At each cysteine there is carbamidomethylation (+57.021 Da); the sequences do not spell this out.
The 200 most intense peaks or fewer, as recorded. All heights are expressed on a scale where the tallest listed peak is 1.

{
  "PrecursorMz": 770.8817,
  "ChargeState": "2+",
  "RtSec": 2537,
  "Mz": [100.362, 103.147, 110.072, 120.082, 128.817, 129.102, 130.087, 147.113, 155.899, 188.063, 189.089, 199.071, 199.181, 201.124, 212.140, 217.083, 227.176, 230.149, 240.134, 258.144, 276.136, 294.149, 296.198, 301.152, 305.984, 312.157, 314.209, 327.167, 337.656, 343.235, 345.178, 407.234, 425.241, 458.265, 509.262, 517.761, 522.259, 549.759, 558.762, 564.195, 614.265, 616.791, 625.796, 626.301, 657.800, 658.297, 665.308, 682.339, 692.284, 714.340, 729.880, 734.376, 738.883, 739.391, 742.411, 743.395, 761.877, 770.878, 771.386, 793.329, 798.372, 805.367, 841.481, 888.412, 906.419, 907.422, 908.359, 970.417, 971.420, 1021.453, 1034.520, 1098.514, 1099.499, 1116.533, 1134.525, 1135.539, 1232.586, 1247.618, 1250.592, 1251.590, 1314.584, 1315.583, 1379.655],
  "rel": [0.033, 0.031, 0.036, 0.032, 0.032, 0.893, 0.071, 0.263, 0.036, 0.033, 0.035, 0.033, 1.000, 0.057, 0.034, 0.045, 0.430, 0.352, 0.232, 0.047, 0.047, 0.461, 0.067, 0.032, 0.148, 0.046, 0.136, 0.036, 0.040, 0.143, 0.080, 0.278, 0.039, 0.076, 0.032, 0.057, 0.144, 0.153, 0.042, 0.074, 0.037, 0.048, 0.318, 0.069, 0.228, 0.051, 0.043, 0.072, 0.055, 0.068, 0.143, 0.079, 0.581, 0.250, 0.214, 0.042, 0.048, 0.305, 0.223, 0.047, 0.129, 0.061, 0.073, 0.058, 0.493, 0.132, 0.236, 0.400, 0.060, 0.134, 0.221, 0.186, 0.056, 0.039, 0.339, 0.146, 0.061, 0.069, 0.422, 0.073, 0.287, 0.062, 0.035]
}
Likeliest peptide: LISEKGDFEDIM(ox)K, 0.99
Mods: oxidation on M12; Error: -0.1 ppm; Matched intensity: 82%; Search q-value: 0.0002; Protein's organism: Clostridioides difficile; Precursor neutral mass: 1539.749 Da; Order not shown by the fragments: G6-D7, F8-E9
Ion assignments:
147.113,y1
294.149,y2
407.234,y3
522.259,y4
798.372,y6
970.417,y8
1098.514,y9
549.759,y9++
1314.584,y11
657.800,y11++
714.340,y12++
227.176,b2
314.209,b3
743.395,b7
1134.525,b10
1247.618,b11
129.102,y1-H2O
130.087,y1-NH3
230.149,y2-CH4SO
276.136,y2-H2O
343.235,y3-CH4SO
458.265,y4-CH4SO
734.376,y6-CH4SO
906.419,y8-CH4SO
1034.520,y9-CH4SO
517.761,y9-CH4SO++
1250.592,y11-CH4SO
625.796,y11-CH4SO++
682.339,y12-CH4SO++
296.198,b3-H2O
425.241,b4-H2O
1116.533,b10-H2O
558.762,b10-H2O++
199.181,a2
738.883,parent-CH4SO++
761.877,parent-H2O++
770.878,parent++
189.089,internal SE-CO
199.071,internal SE-H2O
201.124,internal IS
217.083,internal SE
240.134,internal EK-H2O
258.144,internal EK
301.152,internal KGD
327.167,internal SEK-H2O
345.178,internal SEK
120.082,imm(F)
626.301,y11-CH4SO++ isotope
658.297,y11++ isotope
771.386,parent++ isotope
907.422,y8-CH4SO isotope
971.420,y8 isotope
1251.590,y11-CH4SO isotope
1315.583,y11 isotope

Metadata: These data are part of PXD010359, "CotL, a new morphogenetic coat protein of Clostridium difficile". The sample derives from Clostridioides difficile 630. The sample: strain: 630; material: spores; extract: total spore proteins, urea 8 M. For digestion, trypsin was used. Peptides were fragmented with HCD and the spectra were recorded on Q Exactive HF.